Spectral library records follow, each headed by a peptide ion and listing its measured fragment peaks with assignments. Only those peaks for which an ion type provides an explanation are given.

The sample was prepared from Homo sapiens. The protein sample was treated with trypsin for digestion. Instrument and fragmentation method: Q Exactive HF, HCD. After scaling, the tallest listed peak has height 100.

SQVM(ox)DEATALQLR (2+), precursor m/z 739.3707
[175.12,20] (y1); [199.07,12] (b2-17); [216.10,100] (b2); [288.20,14] (y2); [315.17,28] (b3); [362.14,6] (int. VM(ox)D); [392.11,6] (int. M(ox)DE); [416.26,19] (y3)
[529.35,16] (y4); [600.38,18] (y5); [701.43,34] (y6); [772.47,47] (y7); [883.49,5] (y8-18); [901.51,32] (y8); [1016.54,60] (y9); [1099.58,42] (y10-64)
[1163.57,23] (y10); [1198.64,28] (y11-64); [1262.65,10] (y11)
Confidence: secure

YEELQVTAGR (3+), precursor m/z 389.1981
[84.04,100] (imm E-18); [86.10,96] (imm L/I); [101.07,29] (imm Q); [102.06,9] (imm E); [112.09,8] (imm R-17); [136.08,99] (imm Y); [158.09,12] (y1-17); [175.12,52] (y1)
[215.12,12] (y2-17); [215.14,8] (int. EL-28); [232.14,25] (y2); [243.13,7] (int. EL); [265.12,28] (a2); [293.11,45] (b2); [303.18,54] (y3); [404.23,84] (y4)
[422.15,45] (b3); [503.29,19] (y5); [535.24,7] (b4)
Confidence: secure

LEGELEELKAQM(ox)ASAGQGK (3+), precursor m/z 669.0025
[147.11,37] (y1); [187.11,20] (y2-17); [204.13,28] (y2); [215.14,100] (a2); [225.12,14] (b2-18); [243.13,87] (b2); [300.15,35] (b3); [315.17,14] (y3-17)
[372.18,18] (int. ELE); [389.21,25] (y4); [460.25,21] (y5); [538.26,13] (y11-17^2); [547.28,20] (y6); [618.32,20] (y7); [701.36,12] (y8-64); [900.45,21] (y10-64)
[964.45,27] (y10); [1028.55,21] (y11-64)
Confidence: secure